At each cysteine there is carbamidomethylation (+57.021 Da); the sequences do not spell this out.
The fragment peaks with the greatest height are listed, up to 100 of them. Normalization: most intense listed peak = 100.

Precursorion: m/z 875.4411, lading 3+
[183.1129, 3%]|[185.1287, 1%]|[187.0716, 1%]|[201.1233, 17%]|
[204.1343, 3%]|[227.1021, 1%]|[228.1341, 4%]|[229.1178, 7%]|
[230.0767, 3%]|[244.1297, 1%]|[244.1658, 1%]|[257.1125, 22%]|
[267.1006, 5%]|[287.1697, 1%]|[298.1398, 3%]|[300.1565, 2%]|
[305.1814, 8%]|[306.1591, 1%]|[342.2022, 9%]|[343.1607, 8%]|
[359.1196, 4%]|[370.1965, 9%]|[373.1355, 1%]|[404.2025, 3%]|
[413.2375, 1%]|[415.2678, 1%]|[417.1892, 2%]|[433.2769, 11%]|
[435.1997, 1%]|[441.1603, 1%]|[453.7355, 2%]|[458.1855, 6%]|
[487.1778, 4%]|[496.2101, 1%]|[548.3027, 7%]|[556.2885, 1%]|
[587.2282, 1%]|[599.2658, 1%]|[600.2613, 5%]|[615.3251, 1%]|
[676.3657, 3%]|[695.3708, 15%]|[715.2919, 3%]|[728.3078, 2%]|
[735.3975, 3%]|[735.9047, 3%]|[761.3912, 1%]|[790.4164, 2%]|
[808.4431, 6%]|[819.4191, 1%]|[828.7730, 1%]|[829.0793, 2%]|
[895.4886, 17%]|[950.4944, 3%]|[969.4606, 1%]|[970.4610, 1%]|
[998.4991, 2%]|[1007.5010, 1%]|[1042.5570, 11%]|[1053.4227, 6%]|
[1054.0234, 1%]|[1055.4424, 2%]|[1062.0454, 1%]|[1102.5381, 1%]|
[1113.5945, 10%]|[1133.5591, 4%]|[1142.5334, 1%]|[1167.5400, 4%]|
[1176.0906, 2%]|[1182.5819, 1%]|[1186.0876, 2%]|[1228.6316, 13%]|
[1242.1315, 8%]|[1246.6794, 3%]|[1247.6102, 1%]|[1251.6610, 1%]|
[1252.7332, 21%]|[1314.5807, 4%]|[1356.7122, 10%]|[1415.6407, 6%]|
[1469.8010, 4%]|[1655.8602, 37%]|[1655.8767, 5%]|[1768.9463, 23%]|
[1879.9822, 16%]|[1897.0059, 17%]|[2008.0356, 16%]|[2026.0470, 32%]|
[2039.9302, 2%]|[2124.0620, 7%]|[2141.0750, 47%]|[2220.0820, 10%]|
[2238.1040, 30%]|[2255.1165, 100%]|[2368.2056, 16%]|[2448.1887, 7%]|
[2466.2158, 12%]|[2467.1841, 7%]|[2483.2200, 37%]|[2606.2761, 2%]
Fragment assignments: 204.13 (y2 +GK); 305.18 (y3 +T); 433.28 (y4 +K); 548.30 (y5 +D); 695.37 (y6 +F); 895.49 (y8 +SL); 1042.56 (y9 +F); 1113.59 (y10 +A); 1356.71 (y12 +KD); 1469.80 (y13 +L); 735.40 (y13^2); 1655.86 (y15 +GE); 1768.95 (y16 +I); 1897.01 (y17 +Q); 2026.05 (y18 +E); 2141.08 (y19 +D); 2255.12 (y20 +N); 2368.21 (y21 +L); 2483.22 (y22 +D); 257.11 (b2 +(+42.01)-VD); 370.20 (b3 +L); 599.27 (b5 +ND); 728.31 (b6 +E); 287.17 (y3-H2O); 415.27 (y4-H2O); 1879.98 (y17-NH3); 2008.04 (y18-H2O); 2124.06 (y19-NH3); 2238.10 (y20-NH3); 1176.09 (y21-NH3^2); 2466.22 (y22-NH3); 229.12 (a2); 342.20 (a3); 183.11 (int SL-H2O); 187.07 (int GE); 201.12 (int SL); 228.13 (int LN); 230.08 (int ND); 244.13 (int KD); 300.16 (int IGE); 343.16 (int DLN); 359.12 (int NDE); 373.14 (int DEQ); 413.24 (int IGEL); 458.19 (int DLND); 487.18 (int NDEQ); 735.90 (y13^2 M+1)
ID: (+42.01)-VDLNDEQIGELKDAFSLFDKTGK 0.99
Mods: acetylation on the N-terminus
Formula: C116H182N28O41
Monoisotopic mass: 2623.3017 Da
Precursor mass error: -0.1 ppm
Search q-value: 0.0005
Protein: EF-hand domain-containing protein (NEMVEDRAFT_v1g160631, A7RMQ1)
Observed mass: 2623.301 Da
Stretches of unproven order: G9-E10, K12-D13, S16-L17, G22-K23

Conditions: Taxon: Nematostella vectensis. The protease used was trypsin. Instrument: Q Exactive. Peaks come from MaxQuant's processed lists, in which most multiply charged fragments are given as 1+.